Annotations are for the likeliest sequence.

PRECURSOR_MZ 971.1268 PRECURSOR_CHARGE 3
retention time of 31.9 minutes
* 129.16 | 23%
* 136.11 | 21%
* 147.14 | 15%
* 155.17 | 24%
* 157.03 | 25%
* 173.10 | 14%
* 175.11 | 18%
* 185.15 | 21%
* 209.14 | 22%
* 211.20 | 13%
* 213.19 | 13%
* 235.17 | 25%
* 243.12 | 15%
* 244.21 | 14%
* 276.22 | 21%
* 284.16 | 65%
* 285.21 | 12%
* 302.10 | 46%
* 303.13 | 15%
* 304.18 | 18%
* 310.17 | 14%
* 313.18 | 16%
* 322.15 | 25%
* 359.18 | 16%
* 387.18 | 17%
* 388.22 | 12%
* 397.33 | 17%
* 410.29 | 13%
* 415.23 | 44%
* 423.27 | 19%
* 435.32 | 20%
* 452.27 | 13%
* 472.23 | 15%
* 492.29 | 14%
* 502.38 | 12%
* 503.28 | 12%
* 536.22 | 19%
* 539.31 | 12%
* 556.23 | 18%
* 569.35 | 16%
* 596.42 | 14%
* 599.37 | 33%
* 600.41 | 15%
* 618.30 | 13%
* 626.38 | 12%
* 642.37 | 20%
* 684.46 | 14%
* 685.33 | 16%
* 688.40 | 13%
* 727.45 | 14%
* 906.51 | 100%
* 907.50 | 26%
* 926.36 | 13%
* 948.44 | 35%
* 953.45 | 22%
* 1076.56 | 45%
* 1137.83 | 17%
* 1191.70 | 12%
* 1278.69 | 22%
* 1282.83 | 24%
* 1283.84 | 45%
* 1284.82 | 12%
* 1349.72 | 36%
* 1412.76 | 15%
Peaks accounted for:
m/z 136.11: Imm-Y
m/z 175.11: y1
m/z 185.15: b2
m/z 397.33: b4
m/z 536.22: b11++
m/z 596.42: y11++
m/z 688.40: y7
m/z 948.44: y9
m/z 1076.56: y10
m/z 1191.70: y11 or b24++
m/z 1278.69: y12
m/z 1349.72: y13
m/z 1412.76: y28++
Proposed sequence: SPPDPHASQGPPASVHASDQPYGTGLGQR
How sure: 90%
PTMs: none
Calculated monoisotopic mass: 2910.3645 Da
Share of listed intensity explained: 21%
Bond coverage: 11 of 28
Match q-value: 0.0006
Protein: Protein Shroom1 (SHROOM1, Q2M3G4)
Location: 401-429
Measured neutral mass: 2910.359 Da
Order taken from the database: P3-D4, P5-P11, P12-H16, P21-Y22, G23-Q28

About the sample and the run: Source organism: Homo sapiens. Experimental condition: run type: fraction series; strain: HCCLM3; material: cultured cells; health: hepatocellular carcinoma; medium: DMEM with 10% fetal bovine serum; extract: whole-cell lysate tryptic peptides, high-pH reversed-phase fractionated; fraction: 3. Proteins were cut into peptides with trypsin. Peptides were fragmented with HCD and the spectra were recorded on Q Exactive HF. MS2 resolution: low (0.5 m/z tolerance).